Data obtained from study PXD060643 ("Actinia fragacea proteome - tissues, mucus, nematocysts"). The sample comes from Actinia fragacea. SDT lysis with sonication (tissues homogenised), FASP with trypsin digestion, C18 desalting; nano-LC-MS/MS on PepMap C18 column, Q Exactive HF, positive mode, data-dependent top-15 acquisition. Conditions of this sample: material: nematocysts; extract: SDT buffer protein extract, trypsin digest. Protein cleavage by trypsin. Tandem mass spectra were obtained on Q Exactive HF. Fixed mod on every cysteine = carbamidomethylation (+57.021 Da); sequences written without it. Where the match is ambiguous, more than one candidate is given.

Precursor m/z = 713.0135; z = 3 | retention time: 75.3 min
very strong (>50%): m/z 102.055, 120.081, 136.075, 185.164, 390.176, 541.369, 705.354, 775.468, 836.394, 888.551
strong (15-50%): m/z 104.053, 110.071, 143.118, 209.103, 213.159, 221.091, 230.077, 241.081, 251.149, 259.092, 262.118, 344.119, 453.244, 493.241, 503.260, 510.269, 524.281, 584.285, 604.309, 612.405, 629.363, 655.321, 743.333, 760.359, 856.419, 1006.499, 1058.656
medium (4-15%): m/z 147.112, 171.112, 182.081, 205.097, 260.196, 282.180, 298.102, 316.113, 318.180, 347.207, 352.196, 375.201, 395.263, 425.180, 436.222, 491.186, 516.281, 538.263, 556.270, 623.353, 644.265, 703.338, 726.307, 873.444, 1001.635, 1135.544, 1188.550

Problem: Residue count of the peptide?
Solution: A total of 19 residues.

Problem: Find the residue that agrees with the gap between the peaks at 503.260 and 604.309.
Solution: Gap 101.049: threonine (T), residue mass 101.048.

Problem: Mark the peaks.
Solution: 182.081 [y1] | 390.176 [y3] | 503.260 [y4] | 604.309 [y5] | 705.354 [y6] | 836.394 [y7] | 1006.499 [y9] | 1135.544 [y10] | 213.159 [b2] | 556.270 [b5] | 703.338 [b6] | 760.359 [b7] | 873.444 [b8] | 1188.550 [b11] | 538.263 [b5-H2O] | 743.333 [b7-NH3] | 856.419 [b8-NH3] | 185.164 [a2] | 143.118 [int. GI-CO] | 171.112 [int. GI] | 205.097 [int. FG] | 209.103 [int. HA] | 230.077 [int. ND] | 241.081 [int. EE-H2O] | 251.149 [int. IH] | 259.092 [int. EE] | 262.118 [int. NF] | 298.102 [int. EEG-H2O] | 316.113 [int. EEG] | 318.180 [int. FGI] | 344.119 [int. NDN] | 352.196 [int. TIH] | 453.244 [int. TTIH] | 491.186 [int. NDNF] | 102.055 [imm. E] | 104.053 [imm. M] | 110.071 [imm. H] | 120.081 [imm. F] | 136.075 [imm. Y]

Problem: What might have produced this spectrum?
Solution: VINDNFGIEEGLMTTIHAY
Estimated confidence: very strong
Alternatives: none found